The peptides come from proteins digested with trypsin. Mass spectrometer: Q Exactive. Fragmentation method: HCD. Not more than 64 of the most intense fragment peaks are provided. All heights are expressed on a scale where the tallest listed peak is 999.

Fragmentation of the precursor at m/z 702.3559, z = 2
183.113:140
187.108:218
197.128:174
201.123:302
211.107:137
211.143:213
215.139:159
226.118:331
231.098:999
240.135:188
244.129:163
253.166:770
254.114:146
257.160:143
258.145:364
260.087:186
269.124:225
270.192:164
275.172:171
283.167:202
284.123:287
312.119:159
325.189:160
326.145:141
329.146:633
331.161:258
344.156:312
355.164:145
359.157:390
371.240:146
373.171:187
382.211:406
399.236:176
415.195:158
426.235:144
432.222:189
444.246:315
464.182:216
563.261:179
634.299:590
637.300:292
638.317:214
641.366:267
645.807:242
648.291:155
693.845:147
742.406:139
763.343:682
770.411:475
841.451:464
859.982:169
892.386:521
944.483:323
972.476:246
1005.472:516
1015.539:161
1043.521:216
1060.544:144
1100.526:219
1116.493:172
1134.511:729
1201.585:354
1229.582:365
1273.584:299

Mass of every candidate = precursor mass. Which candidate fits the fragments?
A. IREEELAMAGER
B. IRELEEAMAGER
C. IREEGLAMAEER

Candidate B, IRELEEAMAGER.

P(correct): 99%
Assigned peaks:
ion	m/z
b2-NH3	253.166
b2	270.192
y3-NH3	344.156
a3	371.240
y7-H2O^2+	373.171
b3-NH3	382.211
b3	399.236
y4-NH3	415.195
y4	432.222
y5	563.261
y6	634.299
y11-NH3^2+	637.300
b5	641.366
y11^2+	645.807
p-NH3^2+	693.845
a6	742.406
y7	763.343
b6	770.411
b7	841.451
y8	892.386
a8	944.483
b8	972.476
y9	1005.472
b9	1043.521
b10	1100.526
y10-H2O	1116.493
y10	1134.511
a11	1201.585
b11	1229.582
y11-NH3	1273.584